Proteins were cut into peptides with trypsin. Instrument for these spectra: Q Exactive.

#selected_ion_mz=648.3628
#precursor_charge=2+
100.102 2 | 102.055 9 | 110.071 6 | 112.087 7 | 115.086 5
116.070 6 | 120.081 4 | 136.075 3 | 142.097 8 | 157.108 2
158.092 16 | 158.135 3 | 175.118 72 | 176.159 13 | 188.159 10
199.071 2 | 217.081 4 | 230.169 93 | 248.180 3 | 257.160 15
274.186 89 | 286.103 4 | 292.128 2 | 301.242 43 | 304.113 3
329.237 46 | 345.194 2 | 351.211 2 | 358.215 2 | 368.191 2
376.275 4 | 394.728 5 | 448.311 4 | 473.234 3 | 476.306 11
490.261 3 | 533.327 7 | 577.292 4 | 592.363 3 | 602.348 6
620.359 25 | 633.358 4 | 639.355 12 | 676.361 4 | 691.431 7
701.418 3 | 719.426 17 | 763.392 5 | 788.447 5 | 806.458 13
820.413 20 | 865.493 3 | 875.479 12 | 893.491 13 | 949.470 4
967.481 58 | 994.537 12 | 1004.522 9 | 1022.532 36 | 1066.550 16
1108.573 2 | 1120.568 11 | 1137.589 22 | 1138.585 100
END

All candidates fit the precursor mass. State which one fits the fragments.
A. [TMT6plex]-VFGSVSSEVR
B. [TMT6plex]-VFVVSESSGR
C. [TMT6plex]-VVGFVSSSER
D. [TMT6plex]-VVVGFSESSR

A
Matching the b and y ions to the spectrum gives 16 for A, 5 for B, 3 for C and 3 for D.

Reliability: near certain
Matched peaks: 102.055 immonium E | 112.087 immonium R-NH3 | 120.081 immonium F | 157.108 y1-H2O | 158.092 y1-NH3 | 175.118 y1 | 199.071 int(SE-H2O) | 217.081 int(SE) | 230.169 intact tag | 257.160 y2-NH3 | 274.186 y2 | 286.103 int(SSE-H2O) | 292.128 int(FGS) | 301.242 a1 | 304.113 int(SSE) | 329.237 b1 | 448.311 a2 | 473.234 y4-NH3 | 476.306 b2 | 490.261 y4 | 533.327 b3 | 577.292 y5 | 592.363 a4 | 602.348 b4-H2O | 620.359 b4 | 639.355 parent-H2O^2 | 676.361 y6 | 691.431 a5 | 701.418 b5-H2O | 719.426 b5 | 763.392 y7 | 788.447 b6-H2O | 806.458 b6 | 820.413 y8 | 865.493 a7 | 875.479 b7-H2O | 893.491 b7 | 949.470 y9-H2O | 967.481 y9 | 994.537 a8 | 1004.522 b8-H2O | 1022.532 b8